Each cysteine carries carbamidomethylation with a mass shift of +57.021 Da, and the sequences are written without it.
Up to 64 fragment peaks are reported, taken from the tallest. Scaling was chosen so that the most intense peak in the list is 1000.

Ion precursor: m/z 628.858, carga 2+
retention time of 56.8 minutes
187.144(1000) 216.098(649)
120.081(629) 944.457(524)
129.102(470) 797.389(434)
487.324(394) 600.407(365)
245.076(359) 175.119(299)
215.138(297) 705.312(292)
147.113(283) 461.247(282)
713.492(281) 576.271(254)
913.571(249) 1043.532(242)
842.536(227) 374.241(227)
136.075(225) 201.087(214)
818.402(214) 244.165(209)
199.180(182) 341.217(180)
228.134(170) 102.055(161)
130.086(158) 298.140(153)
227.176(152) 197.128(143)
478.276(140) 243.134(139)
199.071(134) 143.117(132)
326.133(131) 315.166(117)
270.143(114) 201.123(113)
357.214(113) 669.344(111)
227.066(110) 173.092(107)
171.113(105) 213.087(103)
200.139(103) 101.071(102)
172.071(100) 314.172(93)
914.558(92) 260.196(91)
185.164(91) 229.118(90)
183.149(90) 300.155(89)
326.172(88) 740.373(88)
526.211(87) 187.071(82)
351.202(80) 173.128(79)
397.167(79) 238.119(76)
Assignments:
129.102  y(1)-18
487.324  y(4)
600.407  y(5)
245.076  b(2)
147.113  y(1)
713.492  y(6)
913.571  y(8)
842.536  y(7)
374.241  y(3)
341.217  int. ILN
102.055  a(1)
130.086  y(1)-17
326.133  b(3)-18
357.214  y(3)-17
227.066  b(2)-18
314.172  int. AQ[+0.9840]I
260.196  y(2)
300.155  int. VAQ[+0.9840]
526.211  b(5)-18
397.167  b(4)-18
Rank 1: EDVAQ[+0.9840]IILNIK (0.99)
Modified residues: deamidation on Q5; Monoisotopic mass: 1255.7024 Da; Bonds covered: 9 of 10; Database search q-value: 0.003

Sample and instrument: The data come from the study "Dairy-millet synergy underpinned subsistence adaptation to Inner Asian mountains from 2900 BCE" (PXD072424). The sample: organism: Homo sapiens; material: dental calculus; extract: EDTA demineralization, FASP tryptic digest. Peptides were generated by digestion with trypsin. Recorded on Q Exactive HF.